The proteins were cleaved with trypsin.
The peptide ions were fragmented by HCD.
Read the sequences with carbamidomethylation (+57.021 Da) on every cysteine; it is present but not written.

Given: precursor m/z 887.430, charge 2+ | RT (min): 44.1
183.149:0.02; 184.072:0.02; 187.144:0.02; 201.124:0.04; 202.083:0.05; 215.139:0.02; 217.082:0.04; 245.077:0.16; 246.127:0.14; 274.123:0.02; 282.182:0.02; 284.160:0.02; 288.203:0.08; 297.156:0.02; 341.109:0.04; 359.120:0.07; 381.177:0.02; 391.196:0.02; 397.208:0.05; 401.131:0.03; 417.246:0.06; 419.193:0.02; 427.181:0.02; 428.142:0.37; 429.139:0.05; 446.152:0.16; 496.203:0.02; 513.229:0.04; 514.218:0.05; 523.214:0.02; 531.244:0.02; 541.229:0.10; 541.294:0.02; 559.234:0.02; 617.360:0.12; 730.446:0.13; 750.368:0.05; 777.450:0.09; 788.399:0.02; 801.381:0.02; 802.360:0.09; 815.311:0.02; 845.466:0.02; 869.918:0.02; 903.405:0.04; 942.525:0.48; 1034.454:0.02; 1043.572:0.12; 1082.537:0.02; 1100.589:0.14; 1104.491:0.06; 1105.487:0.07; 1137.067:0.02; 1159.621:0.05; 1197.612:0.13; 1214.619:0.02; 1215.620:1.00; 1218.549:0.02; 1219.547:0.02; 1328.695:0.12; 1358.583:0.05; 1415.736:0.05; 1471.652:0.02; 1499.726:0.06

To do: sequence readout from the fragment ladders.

The neutral mass is 1772.845 Da for the 2+ precursor at m/z 887.430.

y series read C-terminus first; origin at water plus a proton (19.018):
y2 288.203: +269.185 = a gap that fits L/I + R (order open)
y3 417.246: +129.043 = E
y5 617.360: +200.114 = a gap that fits L/I + S, or T + V (order open)
y6 730.446: +113.086 = L/I
y7 845.466: +115.020 = D
y8 942.525: +97.059 = P
y9 1043.572: +101.047 = T
y10 1100.589: +57.017 = G
y11 1215.620: +115.031 = a mass that would fit D
y12 1328.695: +113.075 = L/I
y13 1415.736: +87.041 = S
What is left from the last y ion to MH+: 358.12 = an unassigned stretch

b fragments, read from the N-terminus, starting with one proton (1.007):
b2 245.077: +244.070 = a gap that fits D + E, or M(+15.99) + P (order open)
b3 359.120: +114.043 = N
b4 446.152: +87.032 = S
b5 559.234: +113.082 = L/I

Result: <244.070>NSL<115.031>GTPDL<200.114>E<269.185>, incomplete where a mass is shown. L stands for leucine or isoleucine, which have the same mass.

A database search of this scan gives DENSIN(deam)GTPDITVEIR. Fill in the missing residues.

The gap of 244.070 is DE, calculated 244.070.
The gap of 115.031 is N(deam), calculated 115.027.
The gap of 200.114 is TV, calculated 200.116.
The gap of 269.185 is IR, calculated 269.185.
Peptide mass: 1772.843 Da (calculated).

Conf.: 0.99
Fragment matches: 184.072 -> NS-18 internal | 187.144 -> IT-28 internal | 201.124 -> SI internal | 202.083 -> NS internal | 215.139 -> IT internal | 217.082 -> a2 | 245.077 -> b2 | 288.203 -> y2 | 341.109 -> b3-18 | 359.120 -> b3 | 417.246 -> y3 | 428.142 -> b4-18 | 446.152 -> b4 | 531.244 -> a5 | 541.229 -> b5-18 | 559.234 -> b5 | 617.360 -> y5 | 730.446 -> y6 | 815.311 -> b8-17 | 845.466 -> y7 | 942.525 -> y8 | 1043.572 -> y9 | 1100.589 -> y10 | 1197.612 -> y11-18 | 1215.620 -> y11 | 1328.695 -> y12 | 1415.736 -> y13